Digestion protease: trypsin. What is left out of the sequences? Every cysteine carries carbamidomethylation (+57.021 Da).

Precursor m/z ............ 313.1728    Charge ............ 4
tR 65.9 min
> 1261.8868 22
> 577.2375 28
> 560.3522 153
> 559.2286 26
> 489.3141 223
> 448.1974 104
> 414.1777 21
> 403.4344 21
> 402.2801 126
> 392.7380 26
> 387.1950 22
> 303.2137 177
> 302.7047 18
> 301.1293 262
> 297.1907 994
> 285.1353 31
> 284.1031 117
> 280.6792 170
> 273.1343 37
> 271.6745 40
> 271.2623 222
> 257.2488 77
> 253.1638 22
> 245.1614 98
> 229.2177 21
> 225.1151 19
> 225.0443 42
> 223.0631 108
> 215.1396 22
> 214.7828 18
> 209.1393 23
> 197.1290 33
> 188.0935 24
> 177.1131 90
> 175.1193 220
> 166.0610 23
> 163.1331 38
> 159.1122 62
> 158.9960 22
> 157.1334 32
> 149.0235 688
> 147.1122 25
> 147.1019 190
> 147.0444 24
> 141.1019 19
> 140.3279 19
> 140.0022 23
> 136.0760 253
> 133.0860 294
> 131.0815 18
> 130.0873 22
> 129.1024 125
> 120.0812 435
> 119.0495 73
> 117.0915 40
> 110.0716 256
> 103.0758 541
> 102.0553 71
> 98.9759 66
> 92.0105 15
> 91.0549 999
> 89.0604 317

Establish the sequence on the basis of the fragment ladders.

Charge 4+ and m/z 313.1728 put the neutral mass of the precursor at 1248.662 Da.

y-ion ladder, read starting at the C-terminus, from H2O plus a proton (19.018):
y1 175.1193: +156.1015 = R
y2 303.2137: +128.0944 = K
y3 402.2801: +99.0664 = V
y4 489.3141: +87.0340 = S
y5 560.3522: +71.0381 = A
The gap from the last y ion to the whole peptide (MH+) is 689.32, which corresponds to a gap, not read here

b series, read from the N-terminus, starting from a proton (1.007):
b2 301.1293: +300.1220 = possibly H + Y, or N + W
b3 448.1974: +147.0681 = F
b4 577.2375: +129.0401 = E

The complement of y 560.3522 lies 113.09 from b 577.2375: L/I

Result: (300.1220 Da)FELASVKR, incomplete where a mass is shown. Leu and Ile weigh the same, so both are written L.

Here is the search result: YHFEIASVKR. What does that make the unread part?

The gap of 300.1220 is YH, calculated 300.122.
Total: 1248.662 Da calculated, 1248.662 Da from the precursor.

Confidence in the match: 0.99
Explained peaks: immonium E = 102.0553, immonium H = 110.0716, immonium F = 120.0812, immonium Y = 136.0760, y1 = 175.1193, y4++ = 245.1614, y5-H2O++ = 271.6745, a2 = 273.1343, y5++ = 280.6792, b2 = 301.1293, y2 = 303.2137, y7-H2O++ = 392.7380, y3 = 402.2801, internal-HFE = 414.1777, b3 = 448.1974, y4 = 489.3141, b4-H2O = 559.2286, y5 = 560.3522, b4 = 577.2375